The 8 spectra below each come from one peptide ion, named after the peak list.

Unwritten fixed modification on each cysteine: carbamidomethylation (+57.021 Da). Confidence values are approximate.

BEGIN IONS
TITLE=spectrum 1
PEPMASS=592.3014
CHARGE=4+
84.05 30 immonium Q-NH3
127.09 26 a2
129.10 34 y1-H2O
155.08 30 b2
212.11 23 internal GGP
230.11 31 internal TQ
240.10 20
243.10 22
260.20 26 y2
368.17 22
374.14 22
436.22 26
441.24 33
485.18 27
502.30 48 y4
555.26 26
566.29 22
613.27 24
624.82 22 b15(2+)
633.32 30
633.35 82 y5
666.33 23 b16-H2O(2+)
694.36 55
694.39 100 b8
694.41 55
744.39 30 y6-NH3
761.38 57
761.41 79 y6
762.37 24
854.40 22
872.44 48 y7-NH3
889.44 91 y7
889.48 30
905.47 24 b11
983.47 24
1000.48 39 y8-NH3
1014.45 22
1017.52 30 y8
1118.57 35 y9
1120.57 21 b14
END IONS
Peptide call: GPVKPTGGPGGGGTQTQQQMNQLK
Confidence in the match: 90%
Elemental formula: C98H164N32O34S
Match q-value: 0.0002
Measured neutral mass: 2365.176 Da
Residues whose order the peaks leave open: G1-P2, V3-G8, P9-G11, G12-T14, N21-Q22, L23-K24

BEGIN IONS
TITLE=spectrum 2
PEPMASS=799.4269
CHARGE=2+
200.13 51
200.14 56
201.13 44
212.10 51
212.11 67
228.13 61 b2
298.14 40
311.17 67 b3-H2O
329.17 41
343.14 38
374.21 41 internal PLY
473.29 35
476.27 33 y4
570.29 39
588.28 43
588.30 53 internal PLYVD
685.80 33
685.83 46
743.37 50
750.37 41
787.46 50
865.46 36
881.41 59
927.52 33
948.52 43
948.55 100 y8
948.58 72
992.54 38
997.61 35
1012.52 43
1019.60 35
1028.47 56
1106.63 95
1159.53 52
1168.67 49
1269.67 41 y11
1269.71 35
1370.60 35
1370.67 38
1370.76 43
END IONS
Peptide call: NLTYSAPLYVDITK
Confidence in the match: 90%
Elemental formula: C74H116N16O23
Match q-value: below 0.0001
Measured neutral mass: 1596.839 Da
Residues whose order the peaks leave open: N1-L2, Y4-A6, P7-V10, D11-K14

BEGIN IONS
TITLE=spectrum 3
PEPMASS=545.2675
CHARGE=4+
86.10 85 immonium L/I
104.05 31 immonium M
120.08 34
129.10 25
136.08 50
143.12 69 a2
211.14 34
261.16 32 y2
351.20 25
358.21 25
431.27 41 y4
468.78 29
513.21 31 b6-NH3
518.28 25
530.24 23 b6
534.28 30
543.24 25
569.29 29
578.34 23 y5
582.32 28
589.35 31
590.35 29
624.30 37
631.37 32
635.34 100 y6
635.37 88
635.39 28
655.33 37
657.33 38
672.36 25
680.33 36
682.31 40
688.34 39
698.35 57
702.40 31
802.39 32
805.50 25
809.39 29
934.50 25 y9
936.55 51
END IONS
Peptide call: GIGMGNIGPAGMGMEGIGFGINK
Confidence in the match: 90%
Elemental formula: C93H152N26O28S3
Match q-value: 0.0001
Measured neutral mass: 2177.041 Da
Residues whose order the peaks leave open: G1-N6, I7-M14, E15-I17, G20-I21, N22-K23

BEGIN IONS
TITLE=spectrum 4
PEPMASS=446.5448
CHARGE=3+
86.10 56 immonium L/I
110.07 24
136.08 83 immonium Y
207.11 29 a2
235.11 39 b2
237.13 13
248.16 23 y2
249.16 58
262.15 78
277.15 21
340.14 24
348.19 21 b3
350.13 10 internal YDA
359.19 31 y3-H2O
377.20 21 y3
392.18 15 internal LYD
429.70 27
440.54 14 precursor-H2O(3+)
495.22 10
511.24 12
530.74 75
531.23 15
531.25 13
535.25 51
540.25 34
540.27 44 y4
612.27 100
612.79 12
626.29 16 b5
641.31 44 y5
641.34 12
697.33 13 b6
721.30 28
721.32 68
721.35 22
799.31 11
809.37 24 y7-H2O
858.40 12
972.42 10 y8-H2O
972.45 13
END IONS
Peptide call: YALYDATYETK
Confidence in the match: 99%
Elemental formula: C62H88N12O21
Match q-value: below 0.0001
Measured neutral mass: 1336.613 Da
Residues whose order the peaks leave open: Y1-A2, Y4-D5, T10-K11

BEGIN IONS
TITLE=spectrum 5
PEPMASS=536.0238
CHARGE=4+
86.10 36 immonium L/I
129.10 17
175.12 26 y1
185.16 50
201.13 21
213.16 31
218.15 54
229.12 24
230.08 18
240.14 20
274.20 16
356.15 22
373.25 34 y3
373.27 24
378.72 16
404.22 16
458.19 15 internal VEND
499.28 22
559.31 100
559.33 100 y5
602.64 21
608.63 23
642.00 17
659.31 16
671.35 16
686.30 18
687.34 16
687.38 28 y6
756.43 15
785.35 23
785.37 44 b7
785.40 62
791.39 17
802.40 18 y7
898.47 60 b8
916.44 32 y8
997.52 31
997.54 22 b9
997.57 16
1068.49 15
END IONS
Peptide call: MAKPEEVLVVENDQGEVVR
Confidence in the match: 99%
Elemental formula: C91H153N25O32S
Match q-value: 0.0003
Measured neutral mass: 2140.066 Da
Residues whose order the peaks leave open: M1-V7, V10-E11, G15-E16

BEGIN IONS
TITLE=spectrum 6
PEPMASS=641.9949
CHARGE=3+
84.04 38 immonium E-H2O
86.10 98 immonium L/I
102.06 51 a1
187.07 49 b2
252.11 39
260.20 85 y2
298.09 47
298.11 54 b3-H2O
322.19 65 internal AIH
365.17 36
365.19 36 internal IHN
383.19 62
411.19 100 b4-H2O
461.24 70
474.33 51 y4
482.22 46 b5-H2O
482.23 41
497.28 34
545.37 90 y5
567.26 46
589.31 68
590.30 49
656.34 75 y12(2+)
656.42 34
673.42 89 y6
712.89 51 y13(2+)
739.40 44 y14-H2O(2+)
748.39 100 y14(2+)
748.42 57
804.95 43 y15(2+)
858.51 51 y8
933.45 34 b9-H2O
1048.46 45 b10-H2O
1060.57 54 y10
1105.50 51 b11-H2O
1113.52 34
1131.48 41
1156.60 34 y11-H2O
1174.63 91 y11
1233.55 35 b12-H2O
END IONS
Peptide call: EGEIAIHNSDGQQATILK
Confidence in the match: 99%
Elemental formula: C81H134N24O30
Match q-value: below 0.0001
Measured neutral mass: 1922.963 Da
Residues whose order the peaks leave open: E1-G2, S9-D10, G11-Q12, T15-I16, L17-K18

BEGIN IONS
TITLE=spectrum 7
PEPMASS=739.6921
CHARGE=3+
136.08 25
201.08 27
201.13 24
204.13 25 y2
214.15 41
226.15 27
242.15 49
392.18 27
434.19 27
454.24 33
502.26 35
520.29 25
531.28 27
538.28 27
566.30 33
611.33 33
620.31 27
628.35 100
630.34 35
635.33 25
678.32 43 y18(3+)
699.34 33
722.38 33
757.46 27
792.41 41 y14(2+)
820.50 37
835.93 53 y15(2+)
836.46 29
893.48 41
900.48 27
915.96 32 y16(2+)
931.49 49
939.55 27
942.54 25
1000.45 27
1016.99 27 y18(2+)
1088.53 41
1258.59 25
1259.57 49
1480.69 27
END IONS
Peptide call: LASDCSPGELVHMLNELFGK
Confidence in the match: 90%
Elemental formula: C96H153N25O31S2
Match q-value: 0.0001
Measured neutral mass: 2216.054 Da
Residues whose order the peaks leave open: L1-A2, S3-D4, P7-F18, G19-K20

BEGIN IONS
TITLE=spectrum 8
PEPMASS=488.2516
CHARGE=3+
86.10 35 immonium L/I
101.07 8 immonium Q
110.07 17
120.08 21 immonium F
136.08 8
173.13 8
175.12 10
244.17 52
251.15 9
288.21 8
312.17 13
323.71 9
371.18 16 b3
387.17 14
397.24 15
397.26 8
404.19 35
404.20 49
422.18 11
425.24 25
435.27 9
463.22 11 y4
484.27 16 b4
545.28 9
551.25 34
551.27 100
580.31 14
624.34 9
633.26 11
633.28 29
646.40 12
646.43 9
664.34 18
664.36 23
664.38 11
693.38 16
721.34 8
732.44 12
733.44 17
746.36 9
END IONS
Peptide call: CPLLLQQFSNDK
Confidence in the match: 90%
Elemental formula: C64H103N17O20S
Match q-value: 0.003
Measured neutral mass: 1461.733 Da
Residues whose order the peaks leave open: C1-L3, L5-F8, S9-K12

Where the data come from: Sample source (organism): Homo sapiens. The digestion used trypsin. Note that the instrument was TripleTOF 5600.